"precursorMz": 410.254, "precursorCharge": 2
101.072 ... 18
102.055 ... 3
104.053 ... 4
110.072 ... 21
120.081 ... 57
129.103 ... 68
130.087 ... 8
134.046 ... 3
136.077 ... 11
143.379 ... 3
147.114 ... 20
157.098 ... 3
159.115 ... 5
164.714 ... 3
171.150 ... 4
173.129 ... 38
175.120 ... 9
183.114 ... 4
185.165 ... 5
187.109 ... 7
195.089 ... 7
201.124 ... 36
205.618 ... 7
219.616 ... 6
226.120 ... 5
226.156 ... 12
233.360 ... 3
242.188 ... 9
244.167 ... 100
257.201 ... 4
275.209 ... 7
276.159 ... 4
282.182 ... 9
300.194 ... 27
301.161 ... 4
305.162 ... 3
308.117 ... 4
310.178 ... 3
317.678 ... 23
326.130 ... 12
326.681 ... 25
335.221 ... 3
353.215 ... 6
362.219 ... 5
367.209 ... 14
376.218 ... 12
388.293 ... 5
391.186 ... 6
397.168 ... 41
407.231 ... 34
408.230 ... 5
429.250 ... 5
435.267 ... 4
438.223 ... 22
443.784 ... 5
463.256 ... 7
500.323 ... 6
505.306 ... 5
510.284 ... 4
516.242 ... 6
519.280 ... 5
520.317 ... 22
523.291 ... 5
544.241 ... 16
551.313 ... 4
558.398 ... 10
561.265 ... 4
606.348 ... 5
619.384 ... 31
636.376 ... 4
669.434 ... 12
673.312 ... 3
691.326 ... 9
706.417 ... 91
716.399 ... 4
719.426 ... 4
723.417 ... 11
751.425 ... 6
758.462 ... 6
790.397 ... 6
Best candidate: ISVLYPK
Confidence in the match: 99%
Also possible: n/a
PTMs: none | Calculated monoisotopic mass: 818.4902 Da | Explained intensity: 50% | Bond coverage: 6 of 6 | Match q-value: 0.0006 | Source protein: Deoxyribonucleoside regulator (DEACI_1495, A0A8S0WFA6) | Position in protein: 53-59 | Order taken from the database: none
Peak identities: y2 at 244.167; y6 at 706.417; y1-H2O at 129.103; a2 at 173.129; b2 at 201.124; y3 at 407.231; y5 at 619.384; b3 at 300.194; y4 at 520.317; y1 at 147.114; y2-H2O at 226.156; Y immonium at 136.077; b3-H2O at 282.182; y1-NH3 at 130.087; SVLY internal at 463.256; SV internal at 187.109; SV-CO internal at 159.115; b2-H2O at 183.114
Probably co-isolated: RGSHITVVVGDKKED, 4+, precursor 410.73. Ions: y1 at 134.046; y3 at 391.186; b4 at 438.223; y4 at 519.280; y6 at 691.326; b7 at 751.425; y7 at 790.397

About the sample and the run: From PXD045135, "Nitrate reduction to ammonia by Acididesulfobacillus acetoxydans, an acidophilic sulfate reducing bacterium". Sample species: Acididesulfobacillus acetoxydans. Sample conditions: strain: DSM 29876; material: cells; medium: anoxic basal medium with glycerol and yeast extract; time: mid-exponential phase; treatment: sulfate as electron acceptor (20 mM sulfate). The digestion used trypsin. Note that the data were acquired on Orbitrap Exploris 480 with HCD fragmentation.